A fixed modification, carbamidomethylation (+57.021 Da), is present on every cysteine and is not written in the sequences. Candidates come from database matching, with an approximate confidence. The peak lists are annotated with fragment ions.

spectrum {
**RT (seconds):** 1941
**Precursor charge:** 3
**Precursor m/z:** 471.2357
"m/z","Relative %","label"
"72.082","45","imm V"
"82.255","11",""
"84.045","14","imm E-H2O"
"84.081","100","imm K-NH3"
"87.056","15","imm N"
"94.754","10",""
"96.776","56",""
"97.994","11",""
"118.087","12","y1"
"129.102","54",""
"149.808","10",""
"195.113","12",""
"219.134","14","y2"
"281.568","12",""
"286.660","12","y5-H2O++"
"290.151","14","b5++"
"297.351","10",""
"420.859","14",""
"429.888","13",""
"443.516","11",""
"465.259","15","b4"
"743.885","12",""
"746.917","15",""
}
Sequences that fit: {"KAQHNENNKETV": "90%"}
Mods: none | Chemical formula: C57H94N20O22 | Calculated monoisotopic mass: 1410.6852 Da | Precursor mass error: +0.1 ppm | Backbone bonds with an ion: 4 of 11 | Protein match: 2-isopropylmalate synthase (leuA, Q8X9Z8) | Position in protein: 512-523 | Precursor neutral mass: 1410.685 Da | Residues the ladder does not order: K1-H4, E6-E10

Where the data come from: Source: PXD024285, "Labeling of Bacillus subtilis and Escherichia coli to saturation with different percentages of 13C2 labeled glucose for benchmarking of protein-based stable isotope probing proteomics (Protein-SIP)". Species listed for the study: Escherichia coli and Bacillus subtilis subsp. subtilis 6051-HGW. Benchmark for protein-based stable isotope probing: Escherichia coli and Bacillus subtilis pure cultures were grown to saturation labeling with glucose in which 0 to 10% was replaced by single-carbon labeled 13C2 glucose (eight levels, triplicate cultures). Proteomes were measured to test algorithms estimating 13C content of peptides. Sample conditions: strain: K12; material: cells; medium: M9 minimal medium with glucose; treatment: glucose-2-13C labeling; dose: 0% 13C2 glucose (natural abundance). For digestion, trypsin was used. The measurements used Q Exactive Plus as the mass spectrometer and HCD for fragmentation.